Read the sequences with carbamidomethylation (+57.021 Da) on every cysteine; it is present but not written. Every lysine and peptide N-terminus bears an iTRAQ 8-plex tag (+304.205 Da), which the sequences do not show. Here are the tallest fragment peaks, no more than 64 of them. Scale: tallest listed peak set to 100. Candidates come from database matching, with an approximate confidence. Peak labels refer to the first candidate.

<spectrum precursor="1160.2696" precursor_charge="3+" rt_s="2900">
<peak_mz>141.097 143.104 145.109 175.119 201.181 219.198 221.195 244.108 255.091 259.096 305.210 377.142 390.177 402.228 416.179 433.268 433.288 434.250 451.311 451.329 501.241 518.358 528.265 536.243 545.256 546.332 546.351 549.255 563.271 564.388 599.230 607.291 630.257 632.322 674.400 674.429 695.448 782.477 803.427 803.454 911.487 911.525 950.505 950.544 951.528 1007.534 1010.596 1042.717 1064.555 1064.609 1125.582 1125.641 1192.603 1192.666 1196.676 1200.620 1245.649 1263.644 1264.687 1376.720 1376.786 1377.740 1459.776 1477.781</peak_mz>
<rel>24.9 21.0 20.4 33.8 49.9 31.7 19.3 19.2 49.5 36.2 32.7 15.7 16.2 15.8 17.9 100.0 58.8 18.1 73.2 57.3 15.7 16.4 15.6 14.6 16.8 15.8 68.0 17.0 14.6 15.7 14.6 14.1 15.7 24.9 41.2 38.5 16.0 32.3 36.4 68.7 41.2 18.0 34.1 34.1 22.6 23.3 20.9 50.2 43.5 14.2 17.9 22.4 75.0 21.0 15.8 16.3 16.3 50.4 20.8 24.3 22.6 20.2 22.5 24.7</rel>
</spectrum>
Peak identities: 451.311: y1 | 564.388: y2 | 695.448: y3 | 782.477: y4 | 911.525: y5 | 1010.596: y6 | 1125.582: y7 | 433.268: b1 | 546.351: b2 | 674.400: b3 | 803.454: b4 | 950.544: b5 | 1007.534: b6 | 1064.555: b7 | 1192.603: b8 | 1263.644: b9 | 1376.720: b10 | 1477.781: b11 | 1245.649: b9-H2O | 1459.776: b11-H2O | 518.358: a2 | 377.142: internal FGGD | 390.177: internal FGGQ | 305.210: cleaved tag
Best match: QIQEFGGQALTFGGDVSNEADVESMIK (confident)
Modifications: only the fixed ones; Formula: C137[13C]14H240N38[15N]2O51S; Calculated monoisotopic mass: 3477.7547 Da; Precursor mass error: +9.3 ppm; Backbone bonds with an ion: 18 of 26; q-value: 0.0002; Stretches of unproven order: F12-A20

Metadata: The origin of the sample is Arachis hypogaea. Recorded for this sample: run type: fraction series; material: shell; extract: high-pH reversed-phase peptide fraction; itraq channels: mixed treatment conditions. Digestion protease: trypsin. The instrument in this experiment was TripleTOF 5600.